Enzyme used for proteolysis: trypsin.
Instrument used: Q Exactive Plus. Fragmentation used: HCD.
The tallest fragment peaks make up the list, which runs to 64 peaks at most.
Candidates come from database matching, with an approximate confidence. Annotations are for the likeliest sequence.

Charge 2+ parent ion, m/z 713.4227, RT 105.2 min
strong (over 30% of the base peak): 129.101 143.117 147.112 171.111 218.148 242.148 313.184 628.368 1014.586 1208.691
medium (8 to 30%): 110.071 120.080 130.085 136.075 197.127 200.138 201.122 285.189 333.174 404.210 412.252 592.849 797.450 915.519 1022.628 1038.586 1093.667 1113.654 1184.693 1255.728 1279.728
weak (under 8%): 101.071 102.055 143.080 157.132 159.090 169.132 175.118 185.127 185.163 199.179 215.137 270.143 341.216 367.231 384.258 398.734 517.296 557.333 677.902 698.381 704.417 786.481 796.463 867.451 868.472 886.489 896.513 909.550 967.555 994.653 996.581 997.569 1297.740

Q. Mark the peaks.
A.
y1 +K 147.112
y2 +A 218.148
y3 +D 333.174
y4 +A 404.210
y5 +L 517.296
y7 +RL 786.481
y8 +E 915.519
y9 +V 1014.586
y10 +V 1113.654
y10²⁺ 557.333
y11 +A 1184.693
y11²⁺ 592.849
y12 +A 1255.728
y12²⁺ 628.368
y13²⁺ +V 677.902
b2 +AV 171.111
b3 +A 242.148
b4 +A 313.184
b5 +V 412.252
b8 +VER 796.463
b8²⁺ 398.734
b9 +L 909.550
b10 +L 1022.628
b11 +A 1093.667
b12 +D 1208.691
b13 +A 1279.728
y1-H2O 129.101
y1-NH3 130.085
y2-H2O 200.138
y2-NH3 201.122
y9-H2O 996.581
y9-NH3 997.569
a2 143.117
a4 285.189
a5 384.258
precursor-H2O²⁺ 704.417
int AA 143.080
int LA-CO 157.132
int LA 185.127
int VAAV 341.216
imm(E) 102.055

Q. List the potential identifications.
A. AVAAVVERLLADAK
Assignment confidence: very high, 99%
Other contenders: none close

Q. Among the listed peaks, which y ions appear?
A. y1, y2, y3, y4, y5, y7, y8, y9, y10, y11, y12 and y13.